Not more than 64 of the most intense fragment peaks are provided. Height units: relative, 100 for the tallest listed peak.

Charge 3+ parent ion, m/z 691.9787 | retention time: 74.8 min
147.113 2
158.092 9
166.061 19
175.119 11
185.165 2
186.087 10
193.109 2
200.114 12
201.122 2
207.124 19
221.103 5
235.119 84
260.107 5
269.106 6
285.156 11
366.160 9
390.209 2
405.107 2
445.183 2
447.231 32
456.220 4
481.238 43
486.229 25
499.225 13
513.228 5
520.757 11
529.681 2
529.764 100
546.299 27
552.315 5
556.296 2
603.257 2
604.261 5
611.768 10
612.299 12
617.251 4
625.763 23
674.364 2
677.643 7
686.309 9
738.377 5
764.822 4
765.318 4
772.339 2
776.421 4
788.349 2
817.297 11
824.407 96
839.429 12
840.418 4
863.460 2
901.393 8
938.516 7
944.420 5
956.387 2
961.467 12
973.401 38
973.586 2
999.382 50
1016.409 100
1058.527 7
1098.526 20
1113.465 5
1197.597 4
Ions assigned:
- 175.119: y1 +R
- 390.209: y4 +GAS
- 447.231: y5 +G
- 546.299: y6 +V
- 824.407: y8 +MF
- 961.467: y9 +H
- 481.238: y9^2+
- 1058.527: y10 +P
- 529.764: y10^2+
- 788.349: y14^2+
- 200.114: b1 +[+43.0058]-R
- 499.225: b4 +PSD
- 772.339: b6 +IC[+57.0215]
- 1016.409: b8 +ED
- 1113.465: b9 +P
- 625.763: b10^2+ +H
- 764.822: b12^2+ +MF
- 158.092: y1-17
- 520.757: y10-18^2+
- 999.382: b8-17
- 617.251: b10-17^2+
- 686.309: parent-17^3+
- 186.087: internal GGA
- 207.124: internal PH-28
- 235.119: internal PH
- 269.106: internal HM
- 285.156: internal VGGA
- 366.160: internal PHM
- 405.107: internal C[+57.0215]ED
- 513.228: internal PHMF
- 612.299: internal PHMFV
- 765.318: b12^2+ iso1
Suggested sequence: [+43.0058]-RPSDIC[+57.0215]EDPHMFVGGASR
Certainty: leaning
Measured neutral mass: 2072.914 Da

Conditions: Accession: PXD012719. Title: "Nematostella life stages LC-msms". Organism: Nematostella vectensis. The peptides come from proteins digested with trypsin. Fragment spectra were generated by HCD and measured on Q Exactive.